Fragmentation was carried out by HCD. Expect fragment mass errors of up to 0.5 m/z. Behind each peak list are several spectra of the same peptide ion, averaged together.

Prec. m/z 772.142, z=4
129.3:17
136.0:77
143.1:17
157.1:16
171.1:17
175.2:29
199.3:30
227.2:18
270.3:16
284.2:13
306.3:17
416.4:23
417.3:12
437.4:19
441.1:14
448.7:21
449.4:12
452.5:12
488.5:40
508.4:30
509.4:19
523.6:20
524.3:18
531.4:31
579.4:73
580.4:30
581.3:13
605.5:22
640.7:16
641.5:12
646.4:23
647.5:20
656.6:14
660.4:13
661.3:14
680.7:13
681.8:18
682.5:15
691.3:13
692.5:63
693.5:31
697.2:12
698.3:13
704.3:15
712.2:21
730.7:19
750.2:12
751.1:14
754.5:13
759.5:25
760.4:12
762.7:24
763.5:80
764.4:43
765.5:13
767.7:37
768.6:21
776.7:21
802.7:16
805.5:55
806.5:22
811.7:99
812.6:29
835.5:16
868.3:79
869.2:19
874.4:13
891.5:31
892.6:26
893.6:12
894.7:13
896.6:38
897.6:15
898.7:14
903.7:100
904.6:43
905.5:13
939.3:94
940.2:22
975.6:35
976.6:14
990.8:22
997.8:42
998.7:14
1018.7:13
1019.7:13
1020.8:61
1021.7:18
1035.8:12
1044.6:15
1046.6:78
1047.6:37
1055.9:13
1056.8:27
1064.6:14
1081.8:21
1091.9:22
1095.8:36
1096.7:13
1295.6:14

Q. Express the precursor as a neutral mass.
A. Take the m/z, subtract 1.00728, multiply what remains by 4, and you get 3084.539 Da.

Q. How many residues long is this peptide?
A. 29 residues.

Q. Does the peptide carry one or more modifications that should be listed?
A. No modification to report.

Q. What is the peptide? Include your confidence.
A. RLFTGDDVAAYAAISGDRNPVHLDDAVAR 99%

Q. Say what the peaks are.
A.
y17 2+	903.7
y15 2+	811.7
y18 2+	939.3
y16 2+	868.3
b10	1046.6
y16 3+	579.4
y19 2+	1020.8
b7	805.5
b19 2+	997.8
b9 2+	488.5
y8	896.6
b10 13C	1047.6
b21 2+	1095.8
b9	975.6
y5	531.4
y1	175.2
y7	759.5
y4	416.4
y6	646.4
y21 2+	1091.9
b7 13C	806.5
b11 2+	605.5
b15 2+ or b22 3+	776.7
b2	270.3
y8 13C	897.6
b9 13C	976.6
a10	1018.7
y7 13C	760.4

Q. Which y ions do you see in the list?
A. y1, y4, y5, y6, y7, y8, y15, y16, y17, y18, y19 and y21.

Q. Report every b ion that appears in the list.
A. b2, b7, b9, b10, b11, b19 and b21.

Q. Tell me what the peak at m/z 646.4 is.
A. m/z 646.4 is labelled y6, which refers to the last 6 residues (DDAVAR), charge 1+.